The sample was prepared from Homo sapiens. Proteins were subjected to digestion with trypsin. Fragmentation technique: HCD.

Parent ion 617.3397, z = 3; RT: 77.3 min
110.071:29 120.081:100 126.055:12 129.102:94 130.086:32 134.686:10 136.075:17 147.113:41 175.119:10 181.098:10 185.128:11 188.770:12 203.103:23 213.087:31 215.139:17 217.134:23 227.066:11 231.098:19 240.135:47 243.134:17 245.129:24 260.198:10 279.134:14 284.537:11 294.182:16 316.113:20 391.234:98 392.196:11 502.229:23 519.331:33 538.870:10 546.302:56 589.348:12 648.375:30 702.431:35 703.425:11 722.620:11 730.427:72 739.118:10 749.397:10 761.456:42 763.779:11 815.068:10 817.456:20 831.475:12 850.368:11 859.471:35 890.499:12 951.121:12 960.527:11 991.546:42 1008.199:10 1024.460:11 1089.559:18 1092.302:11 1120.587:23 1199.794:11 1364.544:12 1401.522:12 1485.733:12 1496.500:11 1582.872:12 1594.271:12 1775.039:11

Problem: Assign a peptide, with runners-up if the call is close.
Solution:
  RFIEALETELEKPFK (0.99)

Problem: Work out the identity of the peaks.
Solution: 120.081 is imm. F; 129.102 is y1-18; 130.086 is y1-17; 147.113 is y1; 185.128 is AL internal; 203.103 is ET-28 internal; 213.087 is ET-18 internal; 215.139 is IE-28 internal; 217.134 is PF-28 internal; 231.098 is ET internal; 243.134 is IE internal; 245.129 is PF internal; 294.182 is y2; 391.234 is y3; 519.331 is y4; 546.302 is b4; 648.375 is y5; 702.431 is a6; 730.427 is b6; 761.456 is y6; 831.475 is a7; 859.471 is b7; 890.499 is y7; 991.546 is y8; 1089.559 is b9; 1120.587 is y9

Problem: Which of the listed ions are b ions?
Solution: b4, b6, b7 and b9.

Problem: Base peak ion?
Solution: The signal at m/z 120.081 corresponds to imm. F, namely the immonium ion of phenylalanine.